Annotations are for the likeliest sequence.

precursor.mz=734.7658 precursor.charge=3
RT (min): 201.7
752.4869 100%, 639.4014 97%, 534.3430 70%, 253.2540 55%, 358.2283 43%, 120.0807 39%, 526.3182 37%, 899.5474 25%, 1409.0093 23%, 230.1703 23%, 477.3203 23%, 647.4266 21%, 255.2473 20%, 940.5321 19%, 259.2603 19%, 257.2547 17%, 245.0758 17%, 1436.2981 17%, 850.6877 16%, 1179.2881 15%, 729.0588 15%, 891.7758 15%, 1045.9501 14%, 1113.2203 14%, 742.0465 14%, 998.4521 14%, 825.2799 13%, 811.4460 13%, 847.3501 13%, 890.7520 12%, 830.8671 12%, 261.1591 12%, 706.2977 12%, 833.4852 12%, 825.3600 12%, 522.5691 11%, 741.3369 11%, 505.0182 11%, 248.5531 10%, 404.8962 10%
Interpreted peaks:
- 477.3203: y2
- 534.3430: y3
- 647.4266: y4
- 833.4852: y6
- 358.2283: b1
- 526.3182: b3
- 639.4014: b4
- 752.4869: b5
- 899.5474: b6
- 245.0758: int DE
- 261.1591: int IF
- 120.0807: immonium F
- 230.1703: intact tag
ID: (+229.16)-QPAIIFIDELDAIGTK(+229.16), near certain, 99%
Elemental formula: C96[13C]8H170N20[15N]2O29
Mass error: +1.9 ppm
Intensity explained: 55%
Bond coverage: 9 of 15
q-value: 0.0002
Precursor neutral mass: 2201.276 Da
Stretches of unproven order: P2-A3, I7-L10, D11-A12, T15-K16

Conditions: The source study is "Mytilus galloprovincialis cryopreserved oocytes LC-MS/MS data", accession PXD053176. Sample from Mytilus galloprovincialis. Recorded for this sample: material: oocytes; multiplexed conditions: seawater control, DMSO 1.5 M, ethylene glycol 1.5 M, each cryoprotectant with flash freezing or monitored slow freezing; fraction: 5. Protease used: trypsin. Spectrometer: LTQ Orbitrap Elite.